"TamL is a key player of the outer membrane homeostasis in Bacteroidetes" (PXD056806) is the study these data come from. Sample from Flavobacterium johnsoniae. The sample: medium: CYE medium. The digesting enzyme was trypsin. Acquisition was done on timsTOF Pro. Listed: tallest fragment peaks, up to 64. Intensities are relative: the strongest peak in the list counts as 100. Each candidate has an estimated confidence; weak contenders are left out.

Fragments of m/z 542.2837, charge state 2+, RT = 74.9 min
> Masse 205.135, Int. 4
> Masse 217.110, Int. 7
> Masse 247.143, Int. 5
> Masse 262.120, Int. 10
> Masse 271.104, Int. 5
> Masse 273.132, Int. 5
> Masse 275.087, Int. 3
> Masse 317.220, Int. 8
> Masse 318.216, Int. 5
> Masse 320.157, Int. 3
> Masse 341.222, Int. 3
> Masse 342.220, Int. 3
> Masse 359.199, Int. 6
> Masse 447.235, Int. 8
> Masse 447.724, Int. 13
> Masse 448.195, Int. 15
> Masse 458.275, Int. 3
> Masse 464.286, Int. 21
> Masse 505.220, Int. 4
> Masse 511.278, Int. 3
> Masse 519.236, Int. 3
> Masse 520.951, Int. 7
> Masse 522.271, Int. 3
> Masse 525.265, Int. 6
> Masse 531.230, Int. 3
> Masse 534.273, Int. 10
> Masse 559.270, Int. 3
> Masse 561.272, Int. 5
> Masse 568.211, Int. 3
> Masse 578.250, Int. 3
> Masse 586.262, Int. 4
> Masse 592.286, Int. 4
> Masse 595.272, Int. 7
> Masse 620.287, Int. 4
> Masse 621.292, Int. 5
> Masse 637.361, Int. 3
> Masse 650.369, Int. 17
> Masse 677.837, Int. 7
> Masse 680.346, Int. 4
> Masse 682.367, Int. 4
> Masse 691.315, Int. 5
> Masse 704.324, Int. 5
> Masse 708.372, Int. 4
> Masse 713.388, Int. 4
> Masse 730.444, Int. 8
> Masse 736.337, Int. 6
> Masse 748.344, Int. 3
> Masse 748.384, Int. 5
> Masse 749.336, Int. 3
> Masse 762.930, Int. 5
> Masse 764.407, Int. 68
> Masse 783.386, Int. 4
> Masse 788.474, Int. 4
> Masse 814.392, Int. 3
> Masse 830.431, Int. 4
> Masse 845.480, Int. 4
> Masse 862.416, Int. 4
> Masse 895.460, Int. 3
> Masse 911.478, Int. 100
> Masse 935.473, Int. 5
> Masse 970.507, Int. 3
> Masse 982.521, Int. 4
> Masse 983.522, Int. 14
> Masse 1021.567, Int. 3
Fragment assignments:
- y3 +LGK, 317.220
- y4 +F, 464.286
- y5 +W, 650.369
- y6 +N, 764.407
- y7 +F, 911.478
- y8 +A, 982.521
- b3 +TAF, 320.157
- b5 +NW, 620.287
- y7-NH3^2+, 447.724
- b6-H2O, 749.336
- b7-H2O, 862.416
- a5, 592.286
- internal FN, 262.120
- internal FNW, 448.195
- internal AFNW, 519.236
Assignment: TAFNWFLGK - 99%
Formula: C54H74N12O12
Calculated monoisotopic mass: 1082.5549 Da
Precursor error: -1.9 ppm
Cleavages seen: 6 of 8
Taxon: Flavobacterium johnsoniae
Order taken from the database: L7-K9